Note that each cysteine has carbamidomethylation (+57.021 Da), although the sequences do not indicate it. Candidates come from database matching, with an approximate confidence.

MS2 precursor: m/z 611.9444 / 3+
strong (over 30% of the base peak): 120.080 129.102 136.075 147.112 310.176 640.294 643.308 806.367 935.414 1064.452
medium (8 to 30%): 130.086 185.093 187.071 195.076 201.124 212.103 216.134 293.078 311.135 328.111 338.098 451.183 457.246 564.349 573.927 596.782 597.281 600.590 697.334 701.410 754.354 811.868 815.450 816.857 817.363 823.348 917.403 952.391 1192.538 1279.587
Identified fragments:
- 147.112: y1
- 310.176: y2
- 457.246: y3
- 643.308: y5
- 806.367: y6
- 935.414: y7
- 1064.452: y8
- 1192.538: y9
- 596.782: y9++
- 1279.587: y10
- 640.294: y10++
- 754.354: y12++
- 811.868: y13++
- 573.927: y14+++
- 212.103: b2
- 129.102: y1-H2O
- 130.086: y1-NH3
- 917.403: y7-H2O
- 195.076: b2-NH3
- 187.071: int GE
- 201.124: int IS
- 216.134: int SK
- 328.111: int PDD
- 120.080: immonium F
- 136.075: immonium Y
- 597.281: y9++ 13C
Shortlist:
#1 NPDDISKEEYGEFYK (0.99)
PTMs: none
Mass error: +0.5 ppm
Share of listed intensity explained: 82%
Cleavages seen: 12 of 14
Measured neutral mass: 1832.811 Da
Stretches of unproven order: D4-I5, G11-E12

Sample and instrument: Proteins were proteolysed with trypsin. The experiment used Q Exactive HF as its mass spectrometer.